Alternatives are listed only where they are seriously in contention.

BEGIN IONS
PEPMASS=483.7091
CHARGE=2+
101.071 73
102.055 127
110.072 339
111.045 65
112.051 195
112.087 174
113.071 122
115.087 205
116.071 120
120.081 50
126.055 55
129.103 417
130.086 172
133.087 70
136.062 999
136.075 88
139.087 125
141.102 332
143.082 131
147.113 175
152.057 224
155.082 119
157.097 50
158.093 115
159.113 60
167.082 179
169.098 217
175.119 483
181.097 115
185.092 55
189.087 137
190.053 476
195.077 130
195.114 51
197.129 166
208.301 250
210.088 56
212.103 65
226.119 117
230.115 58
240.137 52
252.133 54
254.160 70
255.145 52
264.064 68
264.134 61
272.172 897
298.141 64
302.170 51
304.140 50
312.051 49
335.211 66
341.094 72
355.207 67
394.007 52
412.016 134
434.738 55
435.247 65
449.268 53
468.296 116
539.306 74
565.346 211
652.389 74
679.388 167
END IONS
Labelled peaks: 272.17: y2, 175.12: y1, 190.05: b1, 565.35: y5-H3PO4, 112.09: imm(R-NH3), 679.39: y6-H3PO4, 468.30: y4-H3PO4, 158.09: y1-NH3, 254.16: y2-H2O, 355.21: y3-H3PO4, 255.15: y2-NH3
Candidate peptides:
- [Acetyl]-M[Oxidation]NPIT[Phospho]PR | 0.99
Formula: C37H64N11O15PS; Monoisotopic mass: 965.4042 Da; Protein match: RNA-dependent RNA polymerase (qde-1, Q1K6C4); Position in protein: 1-7

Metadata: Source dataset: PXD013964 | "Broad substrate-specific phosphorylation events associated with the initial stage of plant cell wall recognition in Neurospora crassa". Sampled organism(s): Neurospora crassa. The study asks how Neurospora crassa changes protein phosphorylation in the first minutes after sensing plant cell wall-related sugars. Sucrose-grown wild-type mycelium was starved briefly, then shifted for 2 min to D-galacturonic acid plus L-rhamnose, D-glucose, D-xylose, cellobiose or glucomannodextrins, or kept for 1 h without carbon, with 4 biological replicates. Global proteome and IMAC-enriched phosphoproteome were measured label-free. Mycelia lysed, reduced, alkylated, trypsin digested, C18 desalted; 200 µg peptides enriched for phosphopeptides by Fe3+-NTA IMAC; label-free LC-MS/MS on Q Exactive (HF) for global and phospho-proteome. Sample details: strain: FGSC 2489; genotype: wild type; medium: Vogel's salts, pre-grown on 2% sucrose; treatment: D-galacturonic acid + L-rhamnose; dose: 1 mM each; time: 2 minute; extract: IMAC phosphopeptide enrichment. Digestion was done with trypsin.